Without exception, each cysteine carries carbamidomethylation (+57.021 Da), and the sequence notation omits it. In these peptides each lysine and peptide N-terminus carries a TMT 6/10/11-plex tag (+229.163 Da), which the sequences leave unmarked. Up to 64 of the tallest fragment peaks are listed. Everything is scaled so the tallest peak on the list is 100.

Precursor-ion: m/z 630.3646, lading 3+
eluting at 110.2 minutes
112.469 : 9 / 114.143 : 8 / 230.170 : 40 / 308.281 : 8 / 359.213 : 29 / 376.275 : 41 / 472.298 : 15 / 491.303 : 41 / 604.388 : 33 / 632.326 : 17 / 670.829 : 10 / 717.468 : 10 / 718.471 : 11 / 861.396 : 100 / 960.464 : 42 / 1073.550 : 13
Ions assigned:
| m/z | ion |
|---|---|
| 376.28 | y1+ +K |
| 491.30 | y2+ +D |
| 604.39 | y3+ +L |
| 717.47 | y4+ +L |
| 359.21 | b1+ +E |
| 472.30 | b2+ +I |
| 632.33 | b3+ +C |
| 861.40 | b5+ +ND |
| 960.46 | b6+ +V |
| 1073.55 | b7+ +L |
| 230.17 | tag ion |
Hits:
- EICNDVLVLLDK (firm, 99%)
PTMs: only the fixed ones
Mass error: -1.4 ppm
Bond coverage: 10 of 11
Neutral mass: 1888.072 Da
Order taken from the database: N4-D5

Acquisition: The sample was taken from Danio rerio. The sample: material: testis; time: 21 days exposure. The peptides result from digestion with trypsin. Instrument of acquisition: Q Exactive.